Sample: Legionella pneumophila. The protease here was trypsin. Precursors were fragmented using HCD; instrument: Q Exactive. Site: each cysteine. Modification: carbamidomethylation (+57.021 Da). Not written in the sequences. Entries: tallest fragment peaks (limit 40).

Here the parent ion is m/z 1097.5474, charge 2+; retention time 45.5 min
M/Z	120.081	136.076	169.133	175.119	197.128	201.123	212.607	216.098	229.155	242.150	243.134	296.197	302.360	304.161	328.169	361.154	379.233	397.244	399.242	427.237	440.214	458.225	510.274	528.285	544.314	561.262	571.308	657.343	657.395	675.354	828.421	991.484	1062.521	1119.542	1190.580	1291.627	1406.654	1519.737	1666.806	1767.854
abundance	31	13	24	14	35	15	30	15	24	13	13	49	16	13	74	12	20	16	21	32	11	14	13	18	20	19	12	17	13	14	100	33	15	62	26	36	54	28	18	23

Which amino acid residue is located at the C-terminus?
Arginine (R).

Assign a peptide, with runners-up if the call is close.
MPVVTFIDTAGAYPGIGAEER (very high, 99%)

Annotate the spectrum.
F immonium 120.081, Y immonium 136.076, int PV-CO 169.133, y(1) 175.119, int PV 197.128, int VT 201.123, int IGA 242.150, int PVV 296.197, y(2) 304.161, b(3) 328.169, int PVVT 397.244, a(4) 399.242, b(4) 427.237, b(5)-H2O 510.274, b(5) 528.285, int PVVTF 544.314, y(5) 561.262, b(6)-H2O 657.343, int PVVTFI 657.395, b(6) 675.354, y(8) 828.421, y(9) 991.484, y(10) 1062.521, y(11) 1119.542, y(12) 1190.580, y(13) 1291.627, y(14) 1406.654, y(15) 1519.737, y(16) 1666.806, y(17) 1767.854

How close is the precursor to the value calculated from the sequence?
+1.2 ppm, based on a calculated m/z of 1097.5461.

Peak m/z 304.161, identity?
m/z 304.161 is due to y(2), that is, the last 2 residues (ER), charge 1+.